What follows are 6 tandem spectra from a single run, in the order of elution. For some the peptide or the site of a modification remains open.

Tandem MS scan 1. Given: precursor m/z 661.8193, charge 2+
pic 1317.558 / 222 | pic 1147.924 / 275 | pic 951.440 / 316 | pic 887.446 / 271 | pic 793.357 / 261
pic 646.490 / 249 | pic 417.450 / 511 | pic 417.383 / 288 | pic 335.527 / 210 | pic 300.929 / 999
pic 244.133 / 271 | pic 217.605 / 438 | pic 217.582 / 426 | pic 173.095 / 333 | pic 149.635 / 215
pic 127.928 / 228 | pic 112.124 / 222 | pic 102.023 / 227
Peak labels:
- y7, 793.357
- y9 +GT, 951.440
- b2 +TA, 173.095
- b3 +A, 244.133
Best match: TAAQGTAANNTM(+15.99)R
Conf.: 90%
Not ruled out: n/a

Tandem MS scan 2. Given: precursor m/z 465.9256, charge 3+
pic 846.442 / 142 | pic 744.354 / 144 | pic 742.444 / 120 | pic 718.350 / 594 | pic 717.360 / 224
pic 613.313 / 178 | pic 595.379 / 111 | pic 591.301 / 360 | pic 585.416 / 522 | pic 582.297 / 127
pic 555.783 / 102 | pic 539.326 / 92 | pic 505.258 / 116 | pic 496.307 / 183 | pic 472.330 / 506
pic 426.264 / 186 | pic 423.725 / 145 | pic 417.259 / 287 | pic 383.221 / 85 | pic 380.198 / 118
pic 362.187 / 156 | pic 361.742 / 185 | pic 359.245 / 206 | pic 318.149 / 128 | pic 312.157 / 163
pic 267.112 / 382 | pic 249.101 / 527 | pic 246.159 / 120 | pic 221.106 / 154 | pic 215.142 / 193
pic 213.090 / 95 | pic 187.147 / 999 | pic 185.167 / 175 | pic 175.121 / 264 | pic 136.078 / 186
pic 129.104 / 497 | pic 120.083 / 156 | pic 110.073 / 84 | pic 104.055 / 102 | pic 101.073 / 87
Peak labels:
- y6, 613.313
- y7 +M, 744.354
- b5, 539.326
- b7-H2O^2, 383.221
- immonium M, 104.055
- immonium H, 110.073
Best match: KVPDVLMSGNHAK
Conf.: 90%
Not ruled out: n/a

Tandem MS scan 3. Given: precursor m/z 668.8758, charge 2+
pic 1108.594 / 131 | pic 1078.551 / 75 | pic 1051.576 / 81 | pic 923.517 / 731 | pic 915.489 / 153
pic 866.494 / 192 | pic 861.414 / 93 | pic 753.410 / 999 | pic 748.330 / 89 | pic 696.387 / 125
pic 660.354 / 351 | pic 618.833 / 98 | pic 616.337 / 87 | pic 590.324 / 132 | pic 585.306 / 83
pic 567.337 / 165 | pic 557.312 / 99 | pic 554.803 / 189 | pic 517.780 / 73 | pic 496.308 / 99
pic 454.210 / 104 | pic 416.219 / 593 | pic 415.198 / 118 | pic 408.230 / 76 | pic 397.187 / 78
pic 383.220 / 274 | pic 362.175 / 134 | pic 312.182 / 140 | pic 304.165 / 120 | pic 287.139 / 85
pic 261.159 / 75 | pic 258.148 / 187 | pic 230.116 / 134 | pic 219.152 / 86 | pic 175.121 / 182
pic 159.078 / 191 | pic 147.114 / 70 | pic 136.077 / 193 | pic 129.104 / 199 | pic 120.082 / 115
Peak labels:
- y1 +K, 147.114
- y2 +N, 261.159
- y3 +F, 408.230
- y1-H2O, 129.104
- parent-NH3^2, 660.354
- immonium F, 120.082
Best match: KPTDFQLVFNK
Conf.: 90%
Not ruled out: n/a

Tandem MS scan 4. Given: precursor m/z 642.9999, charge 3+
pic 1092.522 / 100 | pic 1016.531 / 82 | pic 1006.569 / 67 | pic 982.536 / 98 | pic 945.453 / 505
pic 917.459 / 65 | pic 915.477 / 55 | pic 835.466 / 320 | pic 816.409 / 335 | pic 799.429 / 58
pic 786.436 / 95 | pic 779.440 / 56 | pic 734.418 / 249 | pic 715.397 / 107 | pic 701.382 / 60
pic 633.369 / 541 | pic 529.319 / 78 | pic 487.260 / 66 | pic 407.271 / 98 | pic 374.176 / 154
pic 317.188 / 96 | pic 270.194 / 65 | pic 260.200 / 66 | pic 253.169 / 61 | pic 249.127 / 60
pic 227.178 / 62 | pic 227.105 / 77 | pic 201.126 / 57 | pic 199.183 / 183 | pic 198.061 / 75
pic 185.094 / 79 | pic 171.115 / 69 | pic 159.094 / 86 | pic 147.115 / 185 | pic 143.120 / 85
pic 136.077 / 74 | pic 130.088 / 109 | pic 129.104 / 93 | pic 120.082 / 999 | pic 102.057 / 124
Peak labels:
- y1 +K, 147.115
- y2 +I, 260.200
- y3 +F, 407.271
- y5 +PE, 633.369
- y5^2, 317.188
- y6 +T, 734.418
- y7 +T, 835.466
- y8 +F, 982.536
- b2 +LR, 270.194
- b6, 701.382
- b7 +D, 816.409
- b8 +E, 945.453
- b9 +F, 1092.522
- y1-H2O, 129.104
- y1-NH3, 130.088
- b2-NH3, 253.169
- a8, 917.459
- int(PE), 227.105
- int(FT), 249.127
- int(PEF), 374.176
- int(PEFI), 487.260
- immonium E, 102.057
- immonium F, 120.082
- immonium W, 159.094
Best match: LRWSTGDEFTTPEFIK
Conf.: 99%
Not ruled out: n/a
Further peaks fit a co-eluting peptide: GIVTEAWSPLGR [z=2] - b2 171.115, y5 529.319, y6 715.397, y7 786.436, y8 915.477, y9 1016.531

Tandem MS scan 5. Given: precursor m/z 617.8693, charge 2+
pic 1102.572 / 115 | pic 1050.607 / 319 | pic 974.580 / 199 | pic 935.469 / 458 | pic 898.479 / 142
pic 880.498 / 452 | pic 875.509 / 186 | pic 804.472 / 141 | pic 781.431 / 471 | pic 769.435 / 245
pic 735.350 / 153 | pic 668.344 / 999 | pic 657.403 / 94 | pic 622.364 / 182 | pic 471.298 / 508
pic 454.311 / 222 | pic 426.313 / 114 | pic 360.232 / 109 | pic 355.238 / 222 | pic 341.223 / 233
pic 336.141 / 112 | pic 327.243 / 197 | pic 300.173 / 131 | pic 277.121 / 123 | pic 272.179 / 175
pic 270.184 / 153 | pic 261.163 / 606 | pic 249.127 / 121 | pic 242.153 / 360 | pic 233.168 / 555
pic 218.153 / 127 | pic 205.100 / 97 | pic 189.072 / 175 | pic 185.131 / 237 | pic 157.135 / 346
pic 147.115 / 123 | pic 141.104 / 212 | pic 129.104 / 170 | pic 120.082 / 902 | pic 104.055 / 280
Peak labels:
- y1 +K, 147.115
- y4 +PLN, 471.298
- y6 +SV, 657.403
- y7 +F, 804.472
- y8 +A, 875.509
- b2 +LF, 261.163
- b3 +V, 360.232
- b9, 974.580
- y1-H2O, 129.104
- a2, 233.168
- immonium F, 120.082
Best match: LFVAFSVPLNK
Conf.: 99%
Not ruled out: n/a
Further peaks fit a co-eluting peptide: MGFEFGFTVAK [z=2] - b2 189.072, y2 218.153, b3 336.141, y6 622.364, y7 769.435, y8 898.479, y10 1102.572

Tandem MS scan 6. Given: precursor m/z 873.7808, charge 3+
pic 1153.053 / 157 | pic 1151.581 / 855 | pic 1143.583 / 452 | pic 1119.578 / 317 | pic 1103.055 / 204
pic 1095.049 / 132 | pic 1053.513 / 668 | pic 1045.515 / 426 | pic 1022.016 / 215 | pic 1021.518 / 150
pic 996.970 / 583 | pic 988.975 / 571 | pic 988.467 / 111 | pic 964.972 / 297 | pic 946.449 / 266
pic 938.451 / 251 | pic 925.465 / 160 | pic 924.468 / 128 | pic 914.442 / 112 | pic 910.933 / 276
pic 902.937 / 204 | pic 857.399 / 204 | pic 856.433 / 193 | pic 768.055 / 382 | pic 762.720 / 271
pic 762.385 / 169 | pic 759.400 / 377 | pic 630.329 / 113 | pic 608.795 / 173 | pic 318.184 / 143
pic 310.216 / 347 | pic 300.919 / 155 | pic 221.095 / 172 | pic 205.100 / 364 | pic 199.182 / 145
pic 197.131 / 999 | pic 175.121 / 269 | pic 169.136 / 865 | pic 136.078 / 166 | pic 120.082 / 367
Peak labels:
- y1 +R, 175.121
- y10^2, 608.795
- y15^2, 910.933
- y16^2 +A, 946.449
- y17^2 +T, 996.970
- y18^2 +I, 1053.513
- y19^2 +V, 1103.055
- y20^2 +P, 1151.581
- y20^3, 768.055
- b2 +FG, 205.100
- b3 +L, 318.184
- y16-CH4SO^2, 914.442
- y17-CH4SO^2, 964.972
- y17-NH3^2, 988.467
- y18-CH4SO^2, 1021.518
- y20-CH4SO^2, 1119.578
- int(LPV), 310.216
- immonium F, 120.082
- y18-CH4SO^2 isotope, 1022.016
Best match: FGLPVITATQM(+15.99)LDSMEENPRPTR
Conf.: 80%
Not ruled out: FGLPVITATQMLDSM(+15.99)EENPRPTR, 5%
Same sequence; the site is what is uncertain.

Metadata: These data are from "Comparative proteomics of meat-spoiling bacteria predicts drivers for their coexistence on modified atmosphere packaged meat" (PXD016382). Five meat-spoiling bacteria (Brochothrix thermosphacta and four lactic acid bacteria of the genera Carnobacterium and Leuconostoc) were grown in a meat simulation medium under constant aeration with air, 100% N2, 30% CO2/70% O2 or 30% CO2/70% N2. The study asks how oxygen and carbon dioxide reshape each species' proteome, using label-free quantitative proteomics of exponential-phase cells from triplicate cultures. Sample details: material: bacterial cells; medium: meat simulation medium; time: exponential growth phase. Digested with trypsin. Instrument = Q Exactive HF-X; fragmentation = HCD.